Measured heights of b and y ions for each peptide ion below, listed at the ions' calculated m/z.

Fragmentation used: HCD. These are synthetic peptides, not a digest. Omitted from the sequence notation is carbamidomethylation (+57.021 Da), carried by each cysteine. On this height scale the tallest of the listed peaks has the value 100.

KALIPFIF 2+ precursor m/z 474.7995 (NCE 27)
166.086 83 y1
279.170 18 y2
313.223 6 b3
335.718 5 b6 2+
392.260 3 b7 2+
426.307 14 b4
523.292 21 y4
670.429 100 b6
783.513 41 b7

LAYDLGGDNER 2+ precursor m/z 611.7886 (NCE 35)
175.119 64 y1
185.128 50 b2
304.162 4 y2
418.204 29 y3
463.219 15 b4
590.253 22 y5
647.274 100 y6
760.358 57 y7
875.385 42 y8
1038.449 31 y9
1109.486 14 y10

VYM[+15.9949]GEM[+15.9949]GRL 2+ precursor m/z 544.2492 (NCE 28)
132.102 1 y1
263.139 37 b2
288.203 1 y2
339.666 1 y6 2+
345.224 9 y3
410.174 21 b3
413.183 55 y7 2+
467.196 1 b4
478.702 4 b8 2+
492.260 14 y4
494.715 84 y8 2+
596.238 2 b5
621.302 8 y5
678.324 100 y6
743.274 1 b6
825.359 85 y7
988.423 12 y8

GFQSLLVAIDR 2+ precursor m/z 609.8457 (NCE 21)
175.119 4 y1
205.097 14 b2
290.146 15 y2
333.156 20 b3
403.230 21 y3
420.188 13 b4
474.267 56 y4
507.801 40 y9 2+
533.272 23 b5
573.336 65 y5
581.335 2 y10 2+
646.356 24 b6
686.420 100 y6
745.424 18 b7
799.504 20 y7
816.461 10 b8
886.536 53 y8
929.545 4 b9
1014.594 10 y9
1044.572 1 b10

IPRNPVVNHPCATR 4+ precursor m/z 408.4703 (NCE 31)
175.119 10 y1
211.144 1 b2
241.148 1 b4 2+
289.674 1 b5 2+
302.647 43 y5 2+
347.204 7 y3
371.177 13 y6 2+
428.198 8 y7 2+
474.246 3 y12 3+
477.732 18 y8 2+
481.288 29 b4
506.597 75 y13 3+
514.293 1 b9 2+
527.267 5 y9 2+
575.793 3 y10 2+
604.287 100 y5
632.814 1 y11 2+
741.346 9 y6
855.389 5 y7
890.521 3 b8
954.457 3 y8

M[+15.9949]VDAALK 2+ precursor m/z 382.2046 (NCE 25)
147.113 50 y1
247.111 13 b2
260.197 23 y2
331.234 10 y3
362.138 2 b3
402.271 21 y4
504.212 7 b5
517.298 100 y5
616.366 30 y6

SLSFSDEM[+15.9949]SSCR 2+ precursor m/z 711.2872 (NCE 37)
175.119 21 y1
201.123 100 b2
288.155 32 b3
335.150 12 y2
393.149 1 y6 2+
422.182 21 y3
435.224 1 b4
450.663 1 y7 2+
494.179 2 y8 2+
509.214 44 y4
656.249 24 y5
785.292 25 y6
900.319 24 y7
987.351 52 y8
1134.419 13 y9
1221.451 17 y10

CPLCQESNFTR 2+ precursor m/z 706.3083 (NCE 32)
175.119 18 y1
258.091 18 b2
276.167 13 y2
371.175 83 b3
423.235 4 y3
521.225 13 y8 2+
531.205 12 b4
537.278 11 y4
577.767 8 y9 2+
624.310 40 y5
626.293 37 y10 2+
753.353 36 y6
881.411 64 y7
1041.442 100 y8
1154.526 52 y9
1251.579 7 y10

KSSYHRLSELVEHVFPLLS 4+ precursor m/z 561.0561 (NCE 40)
106.050 41 y1
110.071 78 Imm-H
216.134 2 b2
219.134 13 y2
401.216 1 b10 3+
522.939 74 b13 3+
544.778 3 b9 2+
555.962 17 b14 3+
601.320 11 b10 2+
604.985 5 b15 3+
641.856 1 y11 2+
650.854 19 b11 2+
715.375 100 b12 2+
783.905 66 b13 2+
833.439 18 b14 2+
906.973 10 b15 2+
1300.701 2 b11
1429.743 5 b12

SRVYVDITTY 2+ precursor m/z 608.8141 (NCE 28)
182.081 46 y1
244.140 2 b2
283.129 73 y2
360.687 7 b6 2+
384.177 7 y3
417.229 5 b7 2+
467.753 11 b8 2+
506.272 6 b4
605.341 18 b5
720.367 100 b6
833.452 77 b7
934.499 83 b8
973.488 1 y8
1035.547 33 b9

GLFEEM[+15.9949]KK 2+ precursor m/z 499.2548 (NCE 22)
147.113 18 y1
171.113 77 b2
275.208 13 y2
318.181 12 b3
414.202 100 y6 2+
422.243 16 y3
447.224 12 b4
551.286 42 y4
680.328 78 y5
827.397 68 y6